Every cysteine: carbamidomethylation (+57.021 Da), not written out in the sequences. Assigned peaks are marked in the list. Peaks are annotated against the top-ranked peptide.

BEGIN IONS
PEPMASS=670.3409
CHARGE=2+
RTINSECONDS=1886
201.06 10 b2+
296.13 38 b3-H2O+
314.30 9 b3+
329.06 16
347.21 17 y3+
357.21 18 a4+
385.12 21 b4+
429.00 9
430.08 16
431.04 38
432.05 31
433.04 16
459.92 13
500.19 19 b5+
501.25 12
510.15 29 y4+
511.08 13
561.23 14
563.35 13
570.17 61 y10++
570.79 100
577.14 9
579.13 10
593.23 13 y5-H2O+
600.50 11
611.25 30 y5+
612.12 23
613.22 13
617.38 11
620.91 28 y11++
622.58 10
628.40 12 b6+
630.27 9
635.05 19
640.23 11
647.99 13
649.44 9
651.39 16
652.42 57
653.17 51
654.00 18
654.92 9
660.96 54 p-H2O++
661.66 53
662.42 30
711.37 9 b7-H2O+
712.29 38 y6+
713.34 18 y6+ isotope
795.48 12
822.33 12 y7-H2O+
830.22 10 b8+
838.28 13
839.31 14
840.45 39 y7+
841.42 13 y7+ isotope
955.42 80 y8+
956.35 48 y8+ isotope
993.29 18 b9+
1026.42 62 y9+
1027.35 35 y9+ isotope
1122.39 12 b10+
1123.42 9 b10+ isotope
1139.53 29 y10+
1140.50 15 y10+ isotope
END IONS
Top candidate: VTLADQTTYEAK
Confidence in the match: 99%
Other possibilities: none in contention
Modified residues: none
Chemical formula: C58H94N14O22
Calculated mass: 1338.6667 Da
Share of listed intensity explained: 53%
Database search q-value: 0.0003
Measured neutral mass: 1338.667 Da
Order not shown by the fragments: A11-K12

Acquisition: Proteins were proteolysed with trypsin. The experiment used CID for fragmentation. Low-resolution MS/MS; allow 0.5 m/z on fragment masses.